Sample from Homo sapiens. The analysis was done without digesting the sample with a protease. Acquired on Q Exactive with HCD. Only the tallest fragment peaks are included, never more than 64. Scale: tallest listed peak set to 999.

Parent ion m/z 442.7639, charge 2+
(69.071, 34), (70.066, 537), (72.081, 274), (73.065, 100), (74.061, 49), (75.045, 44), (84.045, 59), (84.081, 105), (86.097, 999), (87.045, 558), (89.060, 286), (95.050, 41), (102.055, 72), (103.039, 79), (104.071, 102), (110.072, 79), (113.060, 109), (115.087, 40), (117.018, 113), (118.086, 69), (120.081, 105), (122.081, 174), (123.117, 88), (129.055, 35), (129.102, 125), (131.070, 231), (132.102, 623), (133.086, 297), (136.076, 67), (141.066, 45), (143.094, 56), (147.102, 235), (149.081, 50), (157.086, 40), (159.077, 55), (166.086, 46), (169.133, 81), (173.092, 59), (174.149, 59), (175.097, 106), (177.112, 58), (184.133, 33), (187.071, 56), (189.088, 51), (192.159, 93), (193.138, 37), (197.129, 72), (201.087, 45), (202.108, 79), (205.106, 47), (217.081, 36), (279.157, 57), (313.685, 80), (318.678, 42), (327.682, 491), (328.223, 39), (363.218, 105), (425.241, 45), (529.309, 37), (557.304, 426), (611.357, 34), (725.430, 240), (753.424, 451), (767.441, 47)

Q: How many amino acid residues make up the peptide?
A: Peptide length = 8 residues.

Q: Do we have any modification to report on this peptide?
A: Nope.

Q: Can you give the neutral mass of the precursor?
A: 883.513 Da, obtained as 2 × (m/z − 1.00728).

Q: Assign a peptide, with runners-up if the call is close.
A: SERIAPVI (prob. 90%)

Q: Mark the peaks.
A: {"70.066": "imm P", "72.081": "imm V", "84.045": "imm E-H2O", "86.097": "imm L/I", "102.055": "imm E", "132.102": "y1", "169.133": "int. PV-CO", "189.088": "a2", "197.129": "int. PV", "217.081": "b2", "279.157": "b5^2", "318.678": "b6-H2O^2", "327.682": "b6^2", "328.223": "y3", "529.309": "a5", "557.304": "b5", "725.430": "a7", "753.424": "b7"}

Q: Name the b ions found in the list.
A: b2, b5, b6 and b7.

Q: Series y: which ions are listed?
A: y1 and y3.

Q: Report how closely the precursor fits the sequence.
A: Calculated m/z: 442.7636; error: +0.6 ppm.